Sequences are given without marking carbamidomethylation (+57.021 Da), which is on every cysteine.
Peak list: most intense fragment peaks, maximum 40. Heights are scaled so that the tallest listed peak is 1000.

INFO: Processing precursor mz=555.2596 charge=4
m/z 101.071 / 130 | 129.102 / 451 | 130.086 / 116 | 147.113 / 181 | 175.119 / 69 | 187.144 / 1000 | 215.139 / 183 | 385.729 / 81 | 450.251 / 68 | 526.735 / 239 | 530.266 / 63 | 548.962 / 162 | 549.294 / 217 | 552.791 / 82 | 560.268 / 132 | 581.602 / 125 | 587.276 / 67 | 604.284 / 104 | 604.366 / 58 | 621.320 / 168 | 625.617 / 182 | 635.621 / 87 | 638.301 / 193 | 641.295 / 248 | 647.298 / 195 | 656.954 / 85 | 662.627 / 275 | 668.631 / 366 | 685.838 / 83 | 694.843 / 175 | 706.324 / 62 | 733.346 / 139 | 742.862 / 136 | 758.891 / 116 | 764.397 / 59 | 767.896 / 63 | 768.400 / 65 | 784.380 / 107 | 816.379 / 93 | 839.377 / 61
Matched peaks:
175.119 y1 +R
733.346 y6
552.791 y9^2 +RSK
621.320 y10^2 +H
685.838 y11^2 +E
742.862 y12^2 +N
816.379 y13^2 +M(ox)
625.617 y15^3 +DQ
668.631 y16^3 +E
706.324 y17^3 +L
215.139 b2 +TL
784.380 y13-64^2
187.144 a2
101.071 imm Q
Possible sequences: {"TLEDQM(ox)NEHRSKAEETQR": "near certain"}
Mass error: +0.6 ppm | Bonds covered: 10 of 17 | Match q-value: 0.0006 | Species: Homo sapiens | Residues the ladder does not order: D4-Q5, R10-K12, A13-Q17

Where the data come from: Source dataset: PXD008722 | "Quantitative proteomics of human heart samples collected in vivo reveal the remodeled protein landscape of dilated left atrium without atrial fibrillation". In terms of species, the sample is from Homo sapiens. Sample conditions: material: right atrium biopsy; clinical group: mitral valve regurgitation; fraction: 7. Peptides were generated by digestion with trypsin. Instrument and fragmentation method: Q Exactive, HCD.